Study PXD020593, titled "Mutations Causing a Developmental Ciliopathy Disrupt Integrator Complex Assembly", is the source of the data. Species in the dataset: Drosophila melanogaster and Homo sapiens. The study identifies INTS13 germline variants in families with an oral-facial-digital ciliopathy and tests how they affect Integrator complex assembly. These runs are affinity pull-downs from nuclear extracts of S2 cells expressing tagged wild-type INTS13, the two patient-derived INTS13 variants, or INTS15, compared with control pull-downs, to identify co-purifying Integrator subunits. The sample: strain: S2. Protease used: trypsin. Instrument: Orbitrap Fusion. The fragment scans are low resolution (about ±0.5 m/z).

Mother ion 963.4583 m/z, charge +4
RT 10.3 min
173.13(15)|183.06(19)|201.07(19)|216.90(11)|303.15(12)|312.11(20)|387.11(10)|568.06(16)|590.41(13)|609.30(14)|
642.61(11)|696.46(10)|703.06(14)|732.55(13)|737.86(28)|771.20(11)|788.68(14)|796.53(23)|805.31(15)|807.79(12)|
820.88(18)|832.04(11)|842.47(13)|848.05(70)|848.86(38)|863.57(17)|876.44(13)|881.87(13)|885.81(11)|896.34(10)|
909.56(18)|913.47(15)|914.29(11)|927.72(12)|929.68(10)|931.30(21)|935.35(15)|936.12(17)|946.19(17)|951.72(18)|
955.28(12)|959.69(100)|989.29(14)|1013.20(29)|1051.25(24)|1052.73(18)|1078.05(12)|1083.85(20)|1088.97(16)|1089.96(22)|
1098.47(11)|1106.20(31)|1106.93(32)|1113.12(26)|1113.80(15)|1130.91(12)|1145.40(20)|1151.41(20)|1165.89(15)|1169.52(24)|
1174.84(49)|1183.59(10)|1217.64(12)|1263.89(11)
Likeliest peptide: LSEANANNMNHLPPHPQQQHQQQQQQQQQHQR, 99%
PTMs: none; Molecular formula: C157H244N60O53S; Precursor error: +2.0 ppm; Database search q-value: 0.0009; Protein match: SANT domain protein SMRTER (Smr, Q9U4I2); Residues: 422-453; Protein's organism: Drosophila melanogaster; Neutral mass: 3849.804 Da; Stretches of unproven order: L1-S2, E3-N5, A6-L12, P13-H15, P16-Q18, Q19-Q27, Q28-H30, Q31-R32
Interpreted peaks:
  173.13 a2
  183.06 b2-H2O
  201.07 b2
  303.15 y2
  312.11 b3-H2O
  696.46 y5
  737.86 y17 3+
  820.88 b15 2+
  848.05 y20 3+
  929.68 y14 2+
  935.35 y7-NH3
  1052.73 b19-H2O 2+ or b27 3+
  1106.20 y17 2+
  1113.12 y27 3+
  1174.84 y18 2+ or y29 3+